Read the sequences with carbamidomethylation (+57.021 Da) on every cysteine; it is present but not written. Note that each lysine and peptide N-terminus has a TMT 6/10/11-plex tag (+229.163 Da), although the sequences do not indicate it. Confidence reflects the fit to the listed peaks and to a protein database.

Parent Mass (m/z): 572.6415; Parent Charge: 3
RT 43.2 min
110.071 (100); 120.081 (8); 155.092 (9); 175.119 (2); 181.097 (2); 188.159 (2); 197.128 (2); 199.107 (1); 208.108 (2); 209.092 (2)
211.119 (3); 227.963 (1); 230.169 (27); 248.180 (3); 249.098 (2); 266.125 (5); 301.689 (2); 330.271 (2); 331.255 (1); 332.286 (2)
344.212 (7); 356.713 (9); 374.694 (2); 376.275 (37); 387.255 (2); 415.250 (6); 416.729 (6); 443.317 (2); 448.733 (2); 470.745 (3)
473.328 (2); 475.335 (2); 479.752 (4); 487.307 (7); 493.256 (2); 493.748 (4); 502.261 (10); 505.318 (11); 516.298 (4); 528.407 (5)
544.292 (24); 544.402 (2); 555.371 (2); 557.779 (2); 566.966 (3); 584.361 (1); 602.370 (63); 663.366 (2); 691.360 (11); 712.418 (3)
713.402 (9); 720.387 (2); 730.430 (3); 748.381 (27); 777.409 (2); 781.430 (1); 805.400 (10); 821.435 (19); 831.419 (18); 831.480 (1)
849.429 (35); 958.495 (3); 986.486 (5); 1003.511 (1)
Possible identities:
1. NAEFGTHQPEK (99%)
PTMs: only the fixed ones | Theoretical neutral mass: 1714.9044 Da | Explained intensity: 83% | Bonds covered: 10 of 10 | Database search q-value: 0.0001 | Source protein: Ankyrin (Ank, Q24241) | Residues: 1524-1534 | Measured neutral mass: 1714.903 Da | Residues whose order the peaks leave open: none
Explained peaks:
110.07: imm(H)
602.37: y3
376.28: y1
849.43: b6
230.17: cleaved tag
748.38: b5
544.29: b3
821.44: a6
831.42: b6-H2O
505.32: y2
691.36: b4
713.40: y4-NH3
356.71: y4-H2O++
120.08: imm(F)
487.31: y2-H2O
344.21: b1
415.25: b2
266.13: internal HQ
986.49: b7
516.30: a3
493.75: b7++
712.42: y4-H2O
730.43: y4
958.50: a7
566.97: p-NH3+++
301.69: y3++
663.37: a4
387.26: a2
720.39: a5
557.78: b8++
584.36: y3-H2O

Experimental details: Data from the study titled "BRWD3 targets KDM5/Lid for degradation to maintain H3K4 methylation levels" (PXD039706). Organism: Drosophila melanogaster. Sample conditions: material: embryos; time: 18-24 h after egg laying; extract: anti-HA immunoprecipitation; mixed conditions: BRWD3-HA IP and Oregon-R control IP, 3 replicates each. Enzyme: trypsin. Which instrument and fragmentation? Orbitrap Fusion and HCD.